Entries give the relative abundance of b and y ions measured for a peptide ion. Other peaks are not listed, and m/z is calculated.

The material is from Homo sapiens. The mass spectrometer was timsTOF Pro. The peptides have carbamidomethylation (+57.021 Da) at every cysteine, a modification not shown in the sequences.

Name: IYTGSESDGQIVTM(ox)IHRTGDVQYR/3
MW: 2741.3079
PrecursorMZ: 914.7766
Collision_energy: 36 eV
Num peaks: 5
696.3461 999 y11 2+
746.8699 739 y12 2+
796.4041 623 y13 2+
945.4861 648 y16 2+
1046.5156 509 y18 2+

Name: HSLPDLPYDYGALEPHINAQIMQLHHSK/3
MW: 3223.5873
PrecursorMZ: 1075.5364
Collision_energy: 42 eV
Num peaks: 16
338.1823 539 b3
371.2037 787 y3
508.2627 778 y4
550.2620 849 b5
621.3467 566 y5
663.3461 460 b6
778.9094 919 y13 2+
827.4357 778 y14 2+
923.4622 310 b8
993.5298 699 y8
1012.5284 796 y18 2+
1121.5884 451 y9
1281.6316 177 y22 2+
1359.1732 999 b24 2+
1444.2134 88 y25 2+
1571.7377 477 b14

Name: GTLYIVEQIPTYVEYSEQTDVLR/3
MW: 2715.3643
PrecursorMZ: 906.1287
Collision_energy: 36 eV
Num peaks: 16
430.7273 999 y7 2+
502.2984 427 y4
603.3461 216 y5
647.3763 296 b6
731.4046 417 y6
751.3621 246 y12 2+
776.4189 201 b7
850.4123 557 y14 2+
860.4472 823 y7
904.4775 351 b8
906.9543 507 y15 2+
947.4792 336 y8
1017.5615 286 b9
1085.0392 371 y18 2+
1110.5426 271 y9
1501.7169 306 y12

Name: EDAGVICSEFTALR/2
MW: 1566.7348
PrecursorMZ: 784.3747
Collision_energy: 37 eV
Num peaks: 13
288.2030 666 y2
373.1354 999 b4
472.2038 344 b5
585.2878 557 b6
607.3562 519 y5
736.3988 650 y6
745.3185 306 b7
823.4308 770 y7
961.3931 404 b9
983.4615 551 y8
1096.5455 628 y9
1195.6140 268 y10
1323.6726 251 y12